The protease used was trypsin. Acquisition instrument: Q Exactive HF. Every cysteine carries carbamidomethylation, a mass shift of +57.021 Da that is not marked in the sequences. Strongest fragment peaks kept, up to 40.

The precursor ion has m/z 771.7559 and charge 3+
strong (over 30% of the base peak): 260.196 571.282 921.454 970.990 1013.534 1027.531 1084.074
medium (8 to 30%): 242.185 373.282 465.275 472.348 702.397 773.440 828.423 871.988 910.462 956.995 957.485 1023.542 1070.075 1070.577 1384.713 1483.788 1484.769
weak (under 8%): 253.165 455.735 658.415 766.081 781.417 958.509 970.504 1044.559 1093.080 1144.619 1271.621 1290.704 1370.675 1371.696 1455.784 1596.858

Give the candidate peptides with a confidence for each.
IREGDPLEIFVDRDGEVILK (confidence 99%)

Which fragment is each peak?
* 242.19 = y2-H2O
* 253.17 = b2-NH3
* 260.20 = y2
* 373.28 = y3
* 455.74 = b8^2
* 465.28 = y8^2
* 472.35 = y4
* 571.28 = b5
* 658.42 = y6
* 702.40 = y12^2
* 766.08 = precursor-NH3^3
* 773.44 = y7
* 781.42 = b7
* 828.42 = b14^2
* 871.99 = y15^2
* 910.46 = b8
* 921.45 = b16^2
* 970.99 = b17^2
* 1013.53 = y18-H2O^2
* 1023.54 = b9
* 1027.53 = b18^2
* 1044.56 = y9
* 1084.07 = b19^2
* 1290.70 = y11
* 1384.71 = b12

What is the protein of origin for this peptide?
Transcriptional regulator for sigma-G-dependent genes (BATR1942_18890, A0ABM5M3G8), residues 28 to 47.